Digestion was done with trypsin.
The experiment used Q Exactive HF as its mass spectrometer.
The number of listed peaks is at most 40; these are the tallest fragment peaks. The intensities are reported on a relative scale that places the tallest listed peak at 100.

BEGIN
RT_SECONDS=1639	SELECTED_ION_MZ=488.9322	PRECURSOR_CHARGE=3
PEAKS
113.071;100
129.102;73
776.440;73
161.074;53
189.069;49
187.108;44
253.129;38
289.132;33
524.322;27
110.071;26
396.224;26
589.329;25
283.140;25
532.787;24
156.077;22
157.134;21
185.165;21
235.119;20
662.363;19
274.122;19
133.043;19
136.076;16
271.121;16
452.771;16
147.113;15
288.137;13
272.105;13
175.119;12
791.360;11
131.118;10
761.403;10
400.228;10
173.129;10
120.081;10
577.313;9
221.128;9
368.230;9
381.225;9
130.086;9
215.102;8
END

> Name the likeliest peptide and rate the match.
{"GMVLC(cam)KPGQIKPH": "99%"}

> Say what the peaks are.
776.440 y7 | 161.074 a2 | 189.069 b2 | 253.129 y2 | 524.322 int(PGQIK) | 110.071 immonium H | 396.224 int(PGQI) | 589.329 y10++ | 283.140 int(PGQ) | 532.787 y9++ | 156.077 y1 | 235.119 y2-H2O | 662.363 y6-NH3 | 133.043 immonium C(cam) | 452.771 y8++ | 288.137 b3 | 381.225 y3

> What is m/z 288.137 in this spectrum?
The ion b3 gives the peak at m/z 288.137; it corresponds to the first 3 residues (GMV), charge 1+.

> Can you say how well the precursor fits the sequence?
The error is +0.4 ppm, given a calculated m/z of 488.9320.

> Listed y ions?
y1, y2, y3, y7, y8, y9 and y10.